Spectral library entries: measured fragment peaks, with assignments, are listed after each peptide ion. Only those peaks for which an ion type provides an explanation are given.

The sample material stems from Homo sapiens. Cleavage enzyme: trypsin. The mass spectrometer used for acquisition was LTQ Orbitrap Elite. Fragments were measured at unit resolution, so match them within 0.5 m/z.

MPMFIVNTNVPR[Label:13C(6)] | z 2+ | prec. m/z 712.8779
229.15 6 b2+
278.07 27 y2+
360.12 19 b3+
479.18 12 a4+
489.21 17 b4-H2O+
491.30 19 y4+
492.31 5 y4+ isotope
507.14 21 b4+
508.14 8 b4+ isotope
592.30 28 y5+ or a5+
598.98 11 y10++
620.34 28 b5+
647.57 61 y11++
689.43 24 y6-NH3+
704.15 50 precursor-H2O++
706.43 31 y6+
788.39 10 y7-NH3+
805.52 100 y7+
806.53 26 y7+ isotope
901.51 7 y8-NH3+
917.39 6 b8-NH3+
918.56 63 y8+
919.59 26 y8+ isotope
1065.65 36 y9+
1066.83 14 y9+ isotope
1129.62 4 b10-H2O+
1130.57 10 b10-NH3+
1147.62 16 b10+
1148.66 11 b10+ isotope
1196.72 13 y10+
1197.84 7 y10+ isotope
1293.83 6 y11+
Conf.: high

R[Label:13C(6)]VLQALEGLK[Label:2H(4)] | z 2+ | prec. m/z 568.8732
264.13 12 y2+
321.22 48 y3+
375.28 9 b3+
432.26 14 y4-H2O+
450.31 19 y4+
634.45 9 y6+
659.55 11 a6+
670.40 11 b6-NH3+
687.52 45 b6+
816.55 99 b7+
817.57 35 b7+ isotope
873.56 87 b8+
874.55 52 b8+ isotope
958.64 18 a9+
974.69 9 y9+
986.67 100 b9+
987.66 50 b9+ isotope
Conf.: high

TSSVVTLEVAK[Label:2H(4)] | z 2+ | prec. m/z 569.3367
189.09 3 b2+
222.18 2 y2+
248.03 2 a3+
258.05 4 b3-H2O+
276.00 3 b3+
321.19 4 y3+
357.06 13 b4-H2O+
375.11 8 b4+
450.34 9 y4+
456.24 12 b5-H2O+
466.24 39 y9-H2O++
474.20 9 b5+
560.09 100 precursor-H2O++
664.36 33 y6+
665.34 6 y6+ isotope
763.43 46 y7+
844.50 3 y8-H2O+
862.46 6 y8+
949.54 25 y9+
950.59 5 y9+ isotope
987.63 2 b10+
Conf.: high

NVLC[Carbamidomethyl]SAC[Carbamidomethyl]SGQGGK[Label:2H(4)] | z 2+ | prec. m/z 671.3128
214.00 12 b2+
265.08 6 y3+
310.22 3 b3-NH3+
327.09 26 b3+
393.12 3 y4+
428.20 4 y9++
450.24 8 y5+
470.24 3 b4-NH3+
487.20 13 b4+
508.24 5 y10++
520.28 7 y6-NH3+
537.23 19 y6+
564.71 100 y11++
645.32 13 b6+
662.04 77 precursor-H2O++
697.33 25 y7+
768.36 16 y8+
769.35 4 y8+ isotope
788.36 5 b7-NH3+
805.29 6 b7+
837.45 6 y9-H2O+
855.42 47 y9+
856.38 9 y9+ isotope
892.37 3 b8+
997.42 3 y10-H2O+
998.42 6 y10-NH3+
1015.39 61 y10+
1016.41 19 y10+ isotope
1060.37 3 b10-NH3+
1077.50 10 b10+
1078.47 3 b10+ isotope
1111.42 3 y11-NH3+
1128.51 49 y11+
1129.51 13 y11+ isotope
1134.45 3 b11+
1191.44 3 b12+
Conf.: high